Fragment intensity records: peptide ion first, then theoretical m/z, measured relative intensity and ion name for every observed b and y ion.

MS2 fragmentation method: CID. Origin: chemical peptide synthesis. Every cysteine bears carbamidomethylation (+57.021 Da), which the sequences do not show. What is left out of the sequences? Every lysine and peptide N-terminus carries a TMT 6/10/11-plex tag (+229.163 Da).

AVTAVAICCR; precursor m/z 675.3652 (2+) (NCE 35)
301.21; 0.70 [b1]
335.15; 0.12 [y2]
400.28; 0.58 [b2]
495.18; 0.21 [y3]
501.32; 0.36 [b3]
572.36; 0.91 [b4]
608.26; 0.18 [y4]
679.30; 0.03 [y5]
742.47; 0.85 [b6]
778.37; 0.36 [y6]
849.41; 0.36 [y7]
855.55; 0.55 [b7]
950.45; 1.00 [y8]
1015.58; 0.15 [b8]
1049.52; 0.61 [y9]
1175.61; 0.15 [b9]

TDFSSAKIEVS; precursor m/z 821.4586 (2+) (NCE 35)
331.22; 0.02 [b1]
446.24; 0.20 [b2]
447.24; 0.02 [y4]
593.31; 0.04 [b3]
598.84; 0.24 [y9++]
654.88; 0.22 [b8++]
680.35; 0.04 [b4]
719.40; 1.00 [b9++]
767.38; 0.04 [b5]
768.94; 0.54 [b10++]
804.50; 0.04 [y5]
838.41; 0.02 [b6]
875.54; 0.02 [y6]
962.57; 0.02 [y7]
1049.60; 0.05 [y8]
1195.67; 0.02 [b7]
1196.67; 0.16 [y9]
1311.70; 0.03 [y10]

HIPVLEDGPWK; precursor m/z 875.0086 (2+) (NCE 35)
367.23; 0.38 [b1]
376.28; 0.14 [y1]
480.31; 0.54 [b2]
659.41; 0.05 [y3]
676.43; 0.05 [b4]
687.37; 0.05 [b10++]
716.43; 0.97 [y4]
789.52; 0.05 [b5]
831.46; 0.11 [y5]
918.56; 0.05 [b6]
960.50; 0.08 [y6]
1033.59; 0.57 [b7]
1073.58; 0.08 [y7]
1090.61; 0.03 [b8]
1172.65; 0.03 [y8]
1269.70; 1.00 [y9]
1373.74; 0.03 [b10]
1382.79; 0.11 [y10]

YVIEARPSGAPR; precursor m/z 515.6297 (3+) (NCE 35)
175.12; 0.01 [y1]
292.66; 0.03 [y6++]
393.23; 0.03 [b1]
400.23; 0.01 [y4]
406.23; 1.00 [y8++]
481.29; 0.10 [b6++]
487.26; 0.03 [y5]
492.30; 0.05 [b2]
576.83; 0.04 [y11++]
584.32; 0.22 [y6]
601.84; 0.02 [b9++]
605.39; 0.06 [b3]
637.36; 0.15 [b10++]
685.89; 0.04 [b11++]
734.43; 0.35 [b4]
805.47; 0.02 [b5]

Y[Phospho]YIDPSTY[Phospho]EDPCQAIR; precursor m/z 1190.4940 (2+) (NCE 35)
473.20; 0.04 [b1]
487.30; 0.01 [y4]
636.26; 0.03 [b2]
744.38; 0.52 [y6]
749.35; 0.06 [b3]
859.41; 0.03 [y7]
864.37; 1.00 [b4]
961.43; 0.01 [b5]
988.45; 0.01 [y8]
1048.46; 0.01 [b6]
1149.51; 0.02 [b7]
1231.48; 0.02 [y9]
1332.53; 0.02 [y10]
1419.56; 0.05 [y11]
1516.61; 0.60 [y12]
1521.58; 0.02 [b9]
1631.64; 0.03 [y13]
1636.61; 0.23 [b10]
1907.79; 0.01 [y15]

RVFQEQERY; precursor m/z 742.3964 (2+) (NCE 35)
338.18; 0.28 [y2]
386.27; 0.16 [b1]
445.26; 0.04 [b5++]
509.29; 0.04 [b6++]
573.81; 0.20 [b7++]
595.28; 0.44 [y4]
632.41; 0.08 [b3]
651.86; 1.00 [b8++]
724.33; 0.36 [y5]
760.47; 0.08 [b4]
889.51; 0.48 [b5]
999.45; 0.12 [y7]
1017.57; 0.08 [b6]
1098.52; 0.28 [y8]
1146.61; 0.44 [b7]

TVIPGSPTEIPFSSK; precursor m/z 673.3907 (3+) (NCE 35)
376.28; 0.09 [y1]
397.73; 0.59 [y5++]
430.29; 0.02 [b2]
454.28; 0.04 [y6++]
463.31; 0.14 [y2]
518.80; 0.01 [y7++]
543.37; 0.36 [b3]
550.34; 0.13 [y3]
569.32; 0.11 [y8++]
617.85; 0.05 [y9++]
640.42; 0.02 [b4]
697.41; 0.06 [y4]
738.40; 0.05 [y12++]
784.48; 0.12 [b6]
794.46; 1.00 [y5]
907.55; 0.03 [y6]
1111.62; 0.12 [b9]
1224.70; 0.25 [b10]

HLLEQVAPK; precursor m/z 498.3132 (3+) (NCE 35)
361.72; 0.03 [b4++]
475.29; 1.00 [b6++]
480.31; 0.05 [b2]
510.81; 0.97 [b7++]
544.37; 0.90 [y3]
593.40; 0.15 [b3]
643.43; 0.15 [y4]
722.44; 0.13 [b4]
850.50; 0.10 [b5]
949.57; 0.08 [b6]
1020.60; 0.10 [b7]